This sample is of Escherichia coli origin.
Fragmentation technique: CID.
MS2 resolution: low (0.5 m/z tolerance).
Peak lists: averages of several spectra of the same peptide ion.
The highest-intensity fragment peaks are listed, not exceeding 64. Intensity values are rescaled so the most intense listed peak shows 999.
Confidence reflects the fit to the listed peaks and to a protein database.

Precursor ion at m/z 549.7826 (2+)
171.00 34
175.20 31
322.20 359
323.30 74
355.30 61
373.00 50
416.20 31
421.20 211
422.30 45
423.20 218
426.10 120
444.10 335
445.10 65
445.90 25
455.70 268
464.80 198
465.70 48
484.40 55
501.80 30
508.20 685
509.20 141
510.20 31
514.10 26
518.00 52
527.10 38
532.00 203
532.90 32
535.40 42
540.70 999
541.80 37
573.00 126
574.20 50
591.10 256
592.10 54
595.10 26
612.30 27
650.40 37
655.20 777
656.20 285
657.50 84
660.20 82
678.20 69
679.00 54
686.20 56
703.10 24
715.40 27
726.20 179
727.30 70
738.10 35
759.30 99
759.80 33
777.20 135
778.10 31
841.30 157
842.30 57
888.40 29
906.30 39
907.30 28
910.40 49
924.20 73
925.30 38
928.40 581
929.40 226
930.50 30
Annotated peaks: b2 171.00, y1 175.20, y2 322.20, b4 373.00, y3 421.20, y3 iso1 422.30, b5-H2O 426.10, b5 444.10, b5 iso1 445.10, y8-H2O++ 455.70, y8++ 464.80, y4 508.20, y4 iso1 509.20, parent-H2O++ 540.70, b6-H2O 573.00, b6 591.10, b6 iso1 592.10, y5 655.20, y5 iso1 656.20, b7-H2O 660.20, b7 678.20, y6 726.20, y6 iso1 727.30, b8-H2O 759.30, b8 777.20, b8 iso1 778.10, y7 841.30, y7 iso1 842.30, b9-H2O 906.30, b9-H2O iso1 907.30, y8-H2O 910.40, b9 924.20, b9 iso1 925.30, y8 928.40, y8 iso1 929.40
Rank 1: GLSDAFSVFR (confidence 99%)
Chemical formula: C50H75N13O15 | Theoretical neutral mass: 1097.5506 Da | Explained intensity: 82% | Backbone bonds with an ion: 8 of 9 | Protein: Succinate dehydrogenase iron-sulfur subunit (sdhB, P07014) | Taxon: Escherichia coli | Order taken from the database: G1-L2